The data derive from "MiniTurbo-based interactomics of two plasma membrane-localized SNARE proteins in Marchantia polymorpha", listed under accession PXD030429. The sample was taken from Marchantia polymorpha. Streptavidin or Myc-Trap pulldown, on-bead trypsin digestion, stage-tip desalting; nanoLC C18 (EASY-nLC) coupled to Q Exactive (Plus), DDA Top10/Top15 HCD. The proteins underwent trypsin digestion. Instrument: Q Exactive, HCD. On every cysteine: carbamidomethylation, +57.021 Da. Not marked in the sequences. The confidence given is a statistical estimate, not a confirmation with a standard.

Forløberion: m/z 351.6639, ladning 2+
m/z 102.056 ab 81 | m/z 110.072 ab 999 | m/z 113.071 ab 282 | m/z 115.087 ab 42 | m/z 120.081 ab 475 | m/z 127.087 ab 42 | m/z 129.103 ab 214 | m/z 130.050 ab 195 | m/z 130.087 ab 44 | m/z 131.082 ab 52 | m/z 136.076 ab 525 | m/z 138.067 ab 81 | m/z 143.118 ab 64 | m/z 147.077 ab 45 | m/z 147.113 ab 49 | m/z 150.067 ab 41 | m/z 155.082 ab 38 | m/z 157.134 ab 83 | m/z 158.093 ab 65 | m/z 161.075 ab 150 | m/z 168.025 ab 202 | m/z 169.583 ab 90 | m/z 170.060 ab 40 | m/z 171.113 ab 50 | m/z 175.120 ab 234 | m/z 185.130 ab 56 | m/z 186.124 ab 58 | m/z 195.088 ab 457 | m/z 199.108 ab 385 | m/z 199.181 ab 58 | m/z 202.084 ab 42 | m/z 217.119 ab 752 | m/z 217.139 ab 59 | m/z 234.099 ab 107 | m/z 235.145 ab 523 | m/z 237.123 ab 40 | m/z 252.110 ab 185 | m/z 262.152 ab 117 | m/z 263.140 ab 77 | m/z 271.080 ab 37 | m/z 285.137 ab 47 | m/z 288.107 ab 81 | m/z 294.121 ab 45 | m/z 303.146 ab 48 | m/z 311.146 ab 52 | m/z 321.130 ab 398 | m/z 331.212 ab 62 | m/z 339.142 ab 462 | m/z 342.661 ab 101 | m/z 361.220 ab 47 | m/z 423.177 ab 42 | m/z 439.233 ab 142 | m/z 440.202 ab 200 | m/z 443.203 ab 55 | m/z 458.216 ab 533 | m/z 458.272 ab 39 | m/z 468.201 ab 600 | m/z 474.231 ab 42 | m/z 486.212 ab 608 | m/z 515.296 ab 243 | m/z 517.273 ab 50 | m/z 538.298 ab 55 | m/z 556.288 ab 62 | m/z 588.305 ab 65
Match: HGGSFPT
Conf.: 80%
Neutral mass: 701.313 Da
Marked peaks: 102.056 [y1-H2O+], 110.072 [Imm-H], 120.081 [Imm-F], 195.088 [b2+], 199.108 [y2-H2O+], 202.084 [int(GGS)], 217.119 [y2+], 234.099 [b3-H2O+], 252.110 [b3+], 311.146 [a4+], 321.130 [b4-H2O+], 339.142 [b4+], 342.661 [prec-H2O++], 458.216 [a5+], 468.201 [b5-H2O+], 486.212 [b5+]